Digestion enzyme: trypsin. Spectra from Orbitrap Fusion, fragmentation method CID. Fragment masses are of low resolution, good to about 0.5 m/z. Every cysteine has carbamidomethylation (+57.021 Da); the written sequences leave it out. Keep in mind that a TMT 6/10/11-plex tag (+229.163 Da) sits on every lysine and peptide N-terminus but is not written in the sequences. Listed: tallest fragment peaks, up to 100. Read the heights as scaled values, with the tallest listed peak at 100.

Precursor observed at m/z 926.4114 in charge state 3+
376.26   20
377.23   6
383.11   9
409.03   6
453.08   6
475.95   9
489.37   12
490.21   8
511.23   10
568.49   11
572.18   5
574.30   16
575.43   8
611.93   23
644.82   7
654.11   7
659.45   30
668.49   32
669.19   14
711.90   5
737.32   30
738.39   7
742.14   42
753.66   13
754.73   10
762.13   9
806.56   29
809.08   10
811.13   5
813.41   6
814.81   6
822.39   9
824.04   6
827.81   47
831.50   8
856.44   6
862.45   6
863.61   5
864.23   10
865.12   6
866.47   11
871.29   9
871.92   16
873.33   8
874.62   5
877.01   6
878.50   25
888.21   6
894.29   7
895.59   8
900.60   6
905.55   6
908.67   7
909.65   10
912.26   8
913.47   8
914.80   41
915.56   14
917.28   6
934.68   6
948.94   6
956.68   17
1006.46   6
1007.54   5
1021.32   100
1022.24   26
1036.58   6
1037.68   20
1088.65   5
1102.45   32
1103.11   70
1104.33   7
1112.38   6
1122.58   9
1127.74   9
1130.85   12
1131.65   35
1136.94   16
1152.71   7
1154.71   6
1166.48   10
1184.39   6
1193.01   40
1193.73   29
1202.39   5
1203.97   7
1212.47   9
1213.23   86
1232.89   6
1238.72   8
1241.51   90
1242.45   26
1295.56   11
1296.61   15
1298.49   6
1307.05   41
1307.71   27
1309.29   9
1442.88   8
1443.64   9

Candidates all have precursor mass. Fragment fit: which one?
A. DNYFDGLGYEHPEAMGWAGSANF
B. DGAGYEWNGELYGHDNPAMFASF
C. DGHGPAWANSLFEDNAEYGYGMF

Answer: C (DGHGPAWANSLFEDNAEYGYGMF). b and y ions that find a matching peak: 3 for A, 8 for B and 22 for C.

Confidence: near certain
Annotation: 475.95 [b7++], 511.23 [a3+ or b8++], 568.49 [b9++], 574.30 [y5+], 611.93 [b10++], 659.45 [b11-H2O++], 668.49 [b11++], 737.32 [y6+], 738.39 [y6+ M+1], 742.14 [b12++], 806.56 [b13++], 864.23 [b14++], 866.47 [y7+], 956.68 [b16++], 1021.32 [b17++ or b8+], 1102.45 [b18++], 1166.48 [y10+], 1212.47 [b20++], 1241.51 [b21++], 1295.56 [y11+], 1307.05 [b22++]